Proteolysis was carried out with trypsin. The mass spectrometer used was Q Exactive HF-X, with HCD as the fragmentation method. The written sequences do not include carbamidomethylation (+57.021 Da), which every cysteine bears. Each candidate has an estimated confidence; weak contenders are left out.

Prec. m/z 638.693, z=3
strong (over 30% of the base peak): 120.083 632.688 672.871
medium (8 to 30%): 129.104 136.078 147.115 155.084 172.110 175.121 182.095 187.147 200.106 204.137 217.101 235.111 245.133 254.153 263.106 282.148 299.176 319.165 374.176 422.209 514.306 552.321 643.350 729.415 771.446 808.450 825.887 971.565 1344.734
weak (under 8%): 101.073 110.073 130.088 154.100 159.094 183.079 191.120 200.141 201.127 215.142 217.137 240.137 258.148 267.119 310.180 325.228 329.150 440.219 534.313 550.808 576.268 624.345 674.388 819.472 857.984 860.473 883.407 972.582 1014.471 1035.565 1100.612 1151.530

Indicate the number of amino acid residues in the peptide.
Residues: 17.

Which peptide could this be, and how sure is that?
1) QAVGTIPFESLKEPLER	0.99

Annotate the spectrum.
- y1, 175.121
- y4, 514.306
- y5, 643.350
- y6, 771.446
- y8, 971.565
- y9, 1100.612
- y9²⁺, 550.808
- y10²⁺, 624.345
- y11, 1344.734
- y11²⁺, 672.871
- y12²⁺, 729.415
- y14²⁺, 808.450
- y15²⁺, 857.984
- b2, 200.106
- b3, 299.176
- b2-H2O, 182.095
- b2-NH3, 183.079
- b3-NH3, 282.148
- b5-NH3, 440.219
- b6-H2O, 552.321
- a1, 101.073
- a2, 172.110
- p-H2O³⁺, 632.688
- internal TI-CO, 187.147
- internal SL, 201.127
- internal TI, 215.142
- internal PF-CO, 217.137
- internal KE-H2O, 240.137
- internal PF, 245.133
- internal KE, 258.148
- internal PFE, 374.176
- immonium F, 120.083

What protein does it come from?
LysR family transcriptional regulator (CKN69_12705, A0A2R8A290, Carnobacterium divergens), residues 248 to 264.

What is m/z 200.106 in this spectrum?
m/z 200.106 is due to b2, that is, the first 2 residues (QA), charge 1+.

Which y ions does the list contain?
y1, y4, y5, y6, y8, y9, y10, y11, y12, y14 and y15.